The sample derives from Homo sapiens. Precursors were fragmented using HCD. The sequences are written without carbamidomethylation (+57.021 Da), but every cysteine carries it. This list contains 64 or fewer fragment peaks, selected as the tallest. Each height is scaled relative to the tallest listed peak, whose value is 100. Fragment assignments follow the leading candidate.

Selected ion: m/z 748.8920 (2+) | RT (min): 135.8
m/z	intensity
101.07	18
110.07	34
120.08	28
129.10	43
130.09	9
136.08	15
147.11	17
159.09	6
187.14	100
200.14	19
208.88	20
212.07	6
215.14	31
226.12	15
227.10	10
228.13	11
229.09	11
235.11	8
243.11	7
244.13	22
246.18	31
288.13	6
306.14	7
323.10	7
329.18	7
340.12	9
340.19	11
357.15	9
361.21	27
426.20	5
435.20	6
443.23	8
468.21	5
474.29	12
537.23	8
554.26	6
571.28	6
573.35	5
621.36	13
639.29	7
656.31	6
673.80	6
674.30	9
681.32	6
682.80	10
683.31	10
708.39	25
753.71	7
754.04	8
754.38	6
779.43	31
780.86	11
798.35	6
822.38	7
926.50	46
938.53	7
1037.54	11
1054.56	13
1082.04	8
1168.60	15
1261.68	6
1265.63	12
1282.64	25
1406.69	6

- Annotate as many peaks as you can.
  y(2) 246.18
y(3) 361.21
y(4) 474.29
y(5) 621.36
y(6) 708.39
y(7) 779.43
y(8) 926.50
y(9) 1054.56
y(10) 1168.60
y(11) 1282.64
b(2) 215.14
b(3) 329.18
b(4) 443.23
b(5) 571.28
y(9)-NH3 1037.54
y(11)-NH3 1265.63
b(4)-NH3 426.20
b(5)-NH3 554.26
a(2) 187.14
int(LN-CO) 200.14
int(LN) 228.13
int(NN) 229.09
int(SF) 235.11
int(NQ) 243.11
int(DK) 244.13
int(FAS-H2O) 288.13
int(FAS) 306.14
int(NNQ) 357.15
Imm-Q 101.07
Imm-F 120.08

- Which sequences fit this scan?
  TLNNQFASFIDKV [99%]